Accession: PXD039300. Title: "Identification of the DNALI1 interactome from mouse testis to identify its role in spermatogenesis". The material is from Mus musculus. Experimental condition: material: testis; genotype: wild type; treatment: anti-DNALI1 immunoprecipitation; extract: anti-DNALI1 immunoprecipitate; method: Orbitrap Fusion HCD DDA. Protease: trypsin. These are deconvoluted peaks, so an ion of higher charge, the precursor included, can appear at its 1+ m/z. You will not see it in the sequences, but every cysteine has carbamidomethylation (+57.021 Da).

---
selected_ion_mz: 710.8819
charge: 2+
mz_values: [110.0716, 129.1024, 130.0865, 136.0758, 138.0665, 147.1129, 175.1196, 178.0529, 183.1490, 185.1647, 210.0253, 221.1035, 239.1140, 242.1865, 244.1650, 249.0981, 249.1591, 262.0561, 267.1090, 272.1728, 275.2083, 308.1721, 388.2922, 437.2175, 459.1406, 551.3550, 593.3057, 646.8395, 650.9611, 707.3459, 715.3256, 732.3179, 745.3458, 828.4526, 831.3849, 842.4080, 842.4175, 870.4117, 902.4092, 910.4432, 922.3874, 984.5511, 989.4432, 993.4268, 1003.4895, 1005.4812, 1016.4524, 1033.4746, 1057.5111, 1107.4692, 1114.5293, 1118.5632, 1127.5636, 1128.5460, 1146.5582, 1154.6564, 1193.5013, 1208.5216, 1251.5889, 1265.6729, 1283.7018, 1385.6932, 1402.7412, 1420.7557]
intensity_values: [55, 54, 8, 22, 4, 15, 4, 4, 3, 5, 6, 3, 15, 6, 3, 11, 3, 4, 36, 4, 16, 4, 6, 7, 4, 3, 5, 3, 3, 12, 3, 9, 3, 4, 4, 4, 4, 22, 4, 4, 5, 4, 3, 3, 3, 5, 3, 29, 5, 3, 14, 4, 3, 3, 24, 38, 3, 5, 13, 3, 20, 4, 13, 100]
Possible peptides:
#1 HEGLK[+27.9949]NYYLKK (prob. 90%)
Modifications: formylation on K5 | Formula: C66H101N17O18 | Mass error: -1.3 ppm | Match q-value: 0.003 | Observed mass: 1419.749 Da | Residues the ladder does not order: G3-L4
Assignments:
| m/z | ion |
|---|---|
| 1420.7557 | p |
| 110.0716 | immonium H |
| 129.1024 | y1-H2O |
| 1154.6564 | y9 |
| 267.1090 | b2 |
| 1033.4746 | b8 |
| 1146.5582 | b9 |
| 136.0758 | immonium Y |
| 870.4117 | b7 |
| 1283.7018 | y10 |
| 275.2083 | y2 |
| 239.1140 | a2 |
| 147.1129 | y1 |
| 707.3459 | b6 |
| 249.0981 | b2-H2O |
| 130.0865 | y1-NH3 |
| 437.2175 | b4 |
| 242.1865 | internal LK |
| 388.2922 | y3 |
| 593.3057 | b5 |
| 1005.4812 | a8 |
| 1118.5632 | a9 |
| 842.4175 | a7 |
| 984.5511 | y7 |
| 1016.4524 | b8-NH3 |
| 551.3550 | y4 |
| 1128.5460 | b9-H2O |